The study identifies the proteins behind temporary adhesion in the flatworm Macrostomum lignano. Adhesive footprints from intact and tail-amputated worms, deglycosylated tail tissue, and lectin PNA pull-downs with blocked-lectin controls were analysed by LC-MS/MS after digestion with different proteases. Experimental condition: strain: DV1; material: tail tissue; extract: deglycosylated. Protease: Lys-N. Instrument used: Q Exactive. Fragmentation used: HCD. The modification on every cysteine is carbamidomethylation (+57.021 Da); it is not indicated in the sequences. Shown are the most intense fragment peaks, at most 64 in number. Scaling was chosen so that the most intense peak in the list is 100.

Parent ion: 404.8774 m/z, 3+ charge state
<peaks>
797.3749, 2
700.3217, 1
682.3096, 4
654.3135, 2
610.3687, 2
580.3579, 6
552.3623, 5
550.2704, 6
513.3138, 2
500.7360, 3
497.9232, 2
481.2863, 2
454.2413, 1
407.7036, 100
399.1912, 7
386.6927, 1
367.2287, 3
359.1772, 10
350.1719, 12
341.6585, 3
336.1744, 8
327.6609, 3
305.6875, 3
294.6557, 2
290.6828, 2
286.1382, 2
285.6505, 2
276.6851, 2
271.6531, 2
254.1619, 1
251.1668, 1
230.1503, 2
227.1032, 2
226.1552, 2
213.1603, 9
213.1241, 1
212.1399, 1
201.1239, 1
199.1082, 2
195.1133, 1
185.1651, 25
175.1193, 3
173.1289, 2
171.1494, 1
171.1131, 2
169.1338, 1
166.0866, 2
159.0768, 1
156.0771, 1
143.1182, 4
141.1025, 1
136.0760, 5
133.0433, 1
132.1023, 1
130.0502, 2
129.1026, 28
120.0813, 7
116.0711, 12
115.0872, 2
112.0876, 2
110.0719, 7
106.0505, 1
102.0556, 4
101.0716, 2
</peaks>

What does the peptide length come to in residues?
A total of 10 residues.

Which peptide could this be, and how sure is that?
LVADPRRCEP
Chance of being right: 99%
Competing matches: n/a

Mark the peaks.
102.0556 [E immonium]; 112.0876 [R-NH3 immonium]; 116.0711 [y1+]; 133.0433 [C(cam) immonium]; 143.1182 [internal-VA-CO]; 171.1131 [internal-VA]; 185.1651 [a2+]; 213.1603 [b2+]; 227.1032 [y2-H2O+]; 254.1619 [internal-PR]; 286.1382 [internal-VAD]; 350.1719 [y5-H2O++]; 359.1772 [y5++]; 399.1912 [y6-NH3++]; 407.7036 [y6++]; 500.7360 [y8++]; 550.2704 [y9++]; 700.3217 [y5-NH3+]; 797.3749 [y6-NH3+]